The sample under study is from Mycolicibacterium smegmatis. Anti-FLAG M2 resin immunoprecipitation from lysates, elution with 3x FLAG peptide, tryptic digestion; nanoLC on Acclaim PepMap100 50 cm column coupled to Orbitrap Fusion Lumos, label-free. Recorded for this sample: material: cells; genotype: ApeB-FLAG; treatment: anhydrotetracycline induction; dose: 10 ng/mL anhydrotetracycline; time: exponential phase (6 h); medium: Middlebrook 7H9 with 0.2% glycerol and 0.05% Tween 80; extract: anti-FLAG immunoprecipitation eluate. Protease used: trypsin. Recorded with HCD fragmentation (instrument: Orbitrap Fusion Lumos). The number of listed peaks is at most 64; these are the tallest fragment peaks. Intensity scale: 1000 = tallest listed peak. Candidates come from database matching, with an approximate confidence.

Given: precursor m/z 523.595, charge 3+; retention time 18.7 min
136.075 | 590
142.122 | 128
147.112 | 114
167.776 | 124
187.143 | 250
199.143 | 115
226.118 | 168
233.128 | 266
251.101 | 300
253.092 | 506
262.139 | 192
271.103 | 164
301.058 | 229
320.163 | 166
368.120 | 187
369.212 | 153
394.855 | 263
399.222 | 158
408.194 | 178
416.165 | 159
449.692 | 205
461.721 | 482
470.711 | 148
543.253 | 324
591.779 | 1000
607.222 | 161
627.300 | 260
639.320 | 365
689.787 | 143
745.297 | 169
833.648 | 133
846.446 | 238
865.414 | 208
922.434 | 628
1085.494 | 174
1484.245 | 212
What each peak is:
- 639.320: y(5)
- 320.163: y(5) 2+
- 865.414: y(7) +PE
- 922.434: y(8) +G
- 461.721: y(8) 2+
- 1085.494: y(9) +Y
- 543.253: y(9) 2+
- 591.779: y(10) 2+ +P
- 627.300: y(11) 2+ +A
- 369.212: b(4)-H2O
- 187.143: a(2)
- 136.075: imm(Y)
Call: LTTAPYGPEPHETR [probable, 90%]
PTMs: none; Chemical formula: C69H105N19O23; Calculated monoisotopic mass: 1567.7631 Da; Bonds covered: 6 of 13; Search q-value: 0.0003